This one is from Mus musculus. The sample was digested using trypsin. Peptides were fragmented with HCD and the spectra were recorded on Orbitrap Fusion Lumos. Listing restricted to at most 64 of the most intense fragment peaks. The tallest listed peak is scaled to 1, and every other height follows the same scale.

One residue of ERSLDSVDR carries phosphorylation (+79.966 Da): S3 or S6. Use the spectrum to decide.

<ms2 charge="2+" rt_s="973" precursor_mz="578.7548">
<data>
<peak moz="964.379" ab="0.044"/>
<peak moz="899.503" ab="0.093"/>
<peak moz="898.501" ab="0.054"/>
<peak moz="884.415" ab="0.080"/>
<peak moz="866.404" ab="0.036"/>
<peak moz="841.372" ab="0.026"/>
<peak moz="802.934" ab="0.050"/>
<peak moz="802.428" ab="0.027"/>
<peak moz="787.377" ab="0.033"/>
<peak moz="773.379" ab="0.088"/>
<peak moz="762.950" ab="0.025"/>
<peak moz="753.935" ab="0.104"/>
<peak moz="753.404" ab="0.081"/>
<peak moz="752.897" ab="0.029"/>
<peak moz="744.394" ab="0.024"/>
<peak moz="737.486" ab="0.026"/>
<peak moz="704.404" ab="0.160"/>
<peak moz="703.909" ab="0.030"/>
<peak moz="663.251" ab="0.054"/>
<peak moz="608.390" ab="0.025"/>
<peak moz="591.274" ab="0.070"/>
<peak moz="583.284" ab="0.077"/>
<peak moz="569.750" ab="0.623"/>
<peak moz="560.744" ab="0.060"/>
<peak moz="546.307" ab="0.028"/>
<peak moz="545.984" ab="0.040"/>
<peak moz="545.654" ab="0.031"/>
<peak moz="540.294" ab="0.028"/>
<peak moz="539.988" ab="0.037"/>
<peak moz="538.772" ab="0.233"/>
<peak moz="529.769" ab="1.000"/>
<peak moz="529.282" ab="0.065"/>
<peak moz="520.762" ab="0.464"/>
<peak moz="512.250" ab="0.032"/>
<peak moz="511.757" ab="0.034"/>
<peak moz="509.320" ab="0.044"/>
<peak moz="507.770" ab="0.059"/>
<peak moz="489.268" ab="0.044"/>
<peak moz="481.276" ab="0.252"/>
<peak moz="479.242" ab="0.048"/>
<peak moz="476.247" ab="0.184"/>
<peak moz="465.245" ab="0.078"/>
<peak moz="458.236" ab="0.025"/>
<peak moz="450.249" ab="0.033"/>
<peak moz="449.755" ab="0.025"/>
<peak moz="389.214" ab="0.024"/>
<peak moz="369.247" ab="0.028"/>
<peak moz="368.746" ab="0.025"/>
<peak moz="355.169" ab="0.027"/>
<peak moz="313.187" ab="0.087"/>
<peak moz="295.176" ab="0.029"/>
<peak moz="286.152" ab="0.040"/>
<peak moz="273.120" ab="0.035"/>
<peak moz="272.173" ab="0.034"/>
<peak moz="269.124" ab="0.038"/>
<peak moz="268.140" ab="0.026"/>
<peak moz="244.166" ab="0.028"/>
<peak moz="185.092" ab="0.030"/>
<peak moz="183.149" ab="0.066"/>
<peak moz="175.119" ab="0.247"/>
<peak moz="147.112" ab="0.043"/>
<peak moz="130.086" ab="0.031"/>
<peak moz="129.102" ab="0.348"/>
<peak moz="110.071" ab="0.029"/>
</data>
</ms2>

It is on S3, making the peptide ERS(+79.97)LDSVDR. Evidence: y(4) at 476.247 and y(5) at 591.274. Fits S3. Does not fit S6.

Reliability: near certain, 99%
Fragment matches: 175.12 is y(1); 389.21 is y(3); 476.25 is y(4); 591.27 is y(5); 286.15 is b(2); 273.12 is y(2)-NH3; 458.24 is y(4)-H2O; 773.38 is y(7)-H3PO4; 465.25 is y(8)-H3PO4++; 268.14 is b(2)-H2O; 269.12 is b(2)-NH3; 355.17 is b(3)-H3PO4; 583.28 is b(5)-H3PO4; 663.25 is b(5)-H2O; 884.42 is b(8)-H3PO4; 964.38 is b(8)-H2O; 529.77 is p-H3PO4++; 569.75 is p-H2O++